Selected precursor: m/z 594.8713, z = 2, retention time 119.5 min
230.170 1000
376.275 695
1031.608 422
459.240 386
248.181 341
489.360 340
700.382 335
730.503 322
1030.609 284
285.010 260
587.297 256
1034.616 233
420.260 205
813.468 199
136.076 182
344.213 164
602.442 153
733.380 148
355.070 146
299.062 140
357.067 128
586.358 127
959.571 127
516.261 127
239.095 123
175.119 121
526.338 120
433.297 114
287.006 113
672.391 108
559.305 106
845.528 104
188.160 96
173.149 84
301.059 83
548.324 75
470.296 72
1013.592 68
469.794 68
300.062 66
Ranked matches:
* (tmt)-NDGALLK(tmt) 0.99
Elemental formula: C47[13C]8H95N11[15N]2O15 | Cleavages seen: 6 of 6 | Protein: Intermembrane lipid transfer protein VPS13A (VPS13A, Q96RL7) | Residues: 2058-2064 | Observed mass: 1187.728 Da
Peak labels: 230.170 whole tag; 344.213 b1; 376.275 y1; 459.240 b2; 489.360 y2; 516.261 b3; 559.305 a4; 586.358 precursor-NH3²⁺; 587.297 b4; 602.442 y3; 672.391 a5; 700.382 b5; 730.503 y5; 813.468 b6; 845.528 y6

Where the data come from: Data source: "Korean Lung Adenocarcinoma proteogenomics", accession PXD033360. The sample derives from Homo sapiens. Sample conditions: material: lung tissue; clinical group: never-smoker lung adenocarcinoma without EGFR or ALK alteration; extract: tryptic peptides, high-pH reversed-phase fraction, global proteome; fraction: 18. Proteolysis was carried out with trypsin. Spectra were recorded on Q Exactive using HCD fragmentation.